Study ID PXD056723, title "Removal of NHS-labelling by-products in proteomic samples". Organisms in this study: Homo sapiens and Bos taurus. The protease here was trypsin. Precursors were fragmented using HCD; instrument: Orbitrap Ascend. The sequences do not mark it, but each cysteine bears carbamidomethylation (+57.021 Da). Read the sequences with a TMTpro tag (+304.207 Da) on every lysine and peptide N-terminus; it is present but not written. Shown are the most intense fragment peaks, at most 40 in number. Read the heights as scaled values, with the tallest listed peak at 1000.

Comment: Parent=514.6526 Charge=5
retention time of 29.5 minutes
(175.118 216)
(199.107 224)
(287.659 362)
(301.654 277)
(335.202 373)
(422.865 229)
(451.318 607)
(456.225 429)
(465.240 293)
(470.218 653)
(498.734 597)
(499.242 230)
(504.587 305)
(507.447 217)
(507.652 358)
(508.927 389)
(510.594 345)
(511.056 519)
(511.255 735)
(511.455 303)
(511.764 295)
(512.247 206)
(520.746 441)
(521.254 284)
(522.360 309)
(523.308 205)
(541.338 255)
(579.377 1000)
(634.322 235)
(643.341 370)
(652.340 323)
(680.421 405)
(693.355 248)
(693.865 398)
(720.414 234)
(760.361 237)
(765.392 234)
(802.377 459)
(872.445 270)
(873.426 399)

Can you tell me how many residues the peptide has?
Peptide length = 17 residues.

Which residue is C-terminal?
Lysine (K)

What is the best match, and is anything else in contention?
1. CHAEHTPEEEIDHTGAK - 99%

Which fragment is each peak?
451.318: y1 | 522.360: y2 | 579.377: y3 | 680.421: y4 | 652.340: y9^2 | 765.392: y11^2 | 510.594: y11^3 | 465.240: b1 | 301.654: b2^2 | 802.377: b4 | 470.218: b5^2 | 520.746: b6^2 | 422.865: b8^3 | 643.341: y9-H2O^2 | 511.056: precursor-H2O^5 | 511.255: precursor-NH3^5 | 199.107: internal-TP | 511.455: precursor-NH3^5 iso1